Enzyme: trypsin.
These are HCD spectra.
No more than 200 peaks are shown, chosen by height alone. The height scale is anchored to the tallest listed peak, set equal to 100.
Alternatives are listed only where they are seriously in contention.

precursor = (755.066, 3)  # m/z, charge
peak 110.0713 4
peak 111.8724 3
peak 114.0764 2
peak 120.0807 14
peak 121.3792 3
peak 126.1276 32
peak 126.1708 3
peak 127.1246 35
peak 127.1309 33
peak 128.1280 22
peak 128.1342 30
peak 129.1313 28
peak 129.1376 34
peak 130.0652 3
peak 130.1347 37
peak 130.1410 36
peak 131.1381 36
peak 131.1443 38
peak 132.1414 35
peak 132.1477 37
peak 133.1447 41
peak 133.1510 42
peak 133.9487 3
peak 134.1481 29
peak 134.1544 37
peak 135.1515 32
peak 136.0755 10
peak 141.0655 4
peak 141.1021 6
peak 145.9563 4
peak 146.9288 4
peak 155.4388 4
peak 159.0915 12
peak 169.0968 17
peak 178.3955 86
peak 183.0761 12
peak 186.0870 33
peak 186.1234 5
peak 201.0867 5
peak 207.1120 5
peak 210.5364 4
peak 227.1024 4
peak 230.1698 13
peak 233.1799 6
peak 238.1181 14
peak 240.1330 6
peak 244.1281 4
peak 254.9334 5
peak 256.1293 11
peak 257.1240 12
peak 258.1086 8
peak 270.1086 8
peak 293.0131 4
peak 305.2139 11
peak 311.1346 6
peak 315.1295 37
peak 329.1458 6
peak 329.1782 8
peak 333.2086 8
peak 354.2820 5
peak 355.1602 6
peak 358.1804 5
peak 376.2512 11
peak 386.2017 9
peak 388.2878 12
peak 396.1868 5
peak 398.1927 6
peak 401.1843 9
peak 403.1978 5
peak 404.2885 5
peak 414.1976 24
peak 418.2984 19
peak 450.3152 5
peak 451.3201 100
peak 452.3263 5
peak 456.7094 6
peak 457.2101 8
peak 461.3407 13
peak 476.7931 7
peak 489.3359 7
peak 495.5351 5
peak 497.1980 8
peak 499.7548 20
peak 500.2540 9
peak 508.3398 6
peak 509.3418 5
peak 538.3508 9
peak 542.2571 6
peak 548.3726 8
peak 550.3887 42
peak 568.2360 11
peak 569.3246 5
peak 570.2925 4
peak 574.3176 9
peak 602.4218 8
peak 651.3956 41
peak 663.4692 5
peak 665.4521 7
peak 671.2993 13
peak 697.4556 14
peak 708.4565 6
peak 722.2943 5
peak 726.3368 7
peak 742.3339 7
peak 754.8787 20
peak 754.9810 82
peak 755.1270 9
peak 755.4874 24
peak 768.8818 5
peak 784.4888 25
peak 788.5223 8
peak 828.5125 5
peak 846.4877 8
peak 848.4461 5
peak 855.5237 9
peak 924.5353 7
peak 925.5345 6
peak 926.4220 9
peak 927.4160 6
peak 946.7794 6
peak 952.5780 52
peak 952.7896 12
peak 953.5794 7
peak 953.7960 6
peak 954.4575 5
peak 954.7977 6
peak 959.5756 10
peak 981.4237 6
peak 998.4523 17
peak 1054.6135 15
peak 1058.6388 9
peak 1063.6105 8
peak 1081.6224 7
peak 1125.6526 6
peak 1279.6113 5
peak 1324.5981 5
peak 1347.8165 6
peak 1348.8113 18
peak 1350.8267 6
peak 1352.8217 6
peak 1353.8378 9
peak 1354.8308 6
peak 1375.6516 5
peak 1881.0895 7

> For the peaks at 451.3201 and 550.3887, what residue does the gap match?
Delta = 99.0686; match: valine (V) (residue mass 99.0684).

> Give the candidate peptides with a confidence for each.
[Acetyl]-SANVQEAANAAIEPASFVK[TMTpro] (very high)

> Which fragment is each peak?
120.0807	imm. F
126.1276	reporter ion
127.1246	reporter ion
127.1309	reporter ion
128.1280	reporter ion
128.1342	reporter ion
129.1313	reporter ion
129.1376	reporter ion
130.1347	reporter ion
130.1410	reporter ion
131.1381	reporter ion
131.1443	reporter ion
132.1414	reporter ion
132.1477	reporter ion
133.1447	reporter ion
133.1510	reporter ion
134.1481	reporter ion
134.1544	reporter ion
135.1515	reporter ion
183.0761	b2-H2O
201.0867	b2
238.1181	internal PAS-H2O
256.1293	internal PAS
257.1240	internal AAN
305.2139	tag ion
311.1346	internal QEA-H2O
315.1295	b3
329.1458	internal QEA
386.2017	a4
396.1868	b4-H2O
403.1978	internal PASF
414.1976	b4
451.3201	y1
452.3263	y1+i
476.7931	y6²⁺
542.2571	b5
550.3887	y2
671.2993	b6
697.4556	y3
742.3339	b7
784.4888	y4
855.5237	y5
952.5780	y6
953.5794	y6+i
981.4237	b10-NH3
998.4523	b10
1063.6105	y7-H2O
1081.6224	y7

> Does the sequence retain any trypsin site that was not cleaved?
None present.

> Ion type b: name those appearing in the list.
b2, b3, b4, b5, b6, b7 and b10.

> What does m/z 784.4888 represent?
At m/z 784.4888 the ion is y4, which denotes the last 4 residues (SFVK), charge 1+.

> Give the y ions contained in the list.
y1, y2, y3, y4, y5, y6 and y7.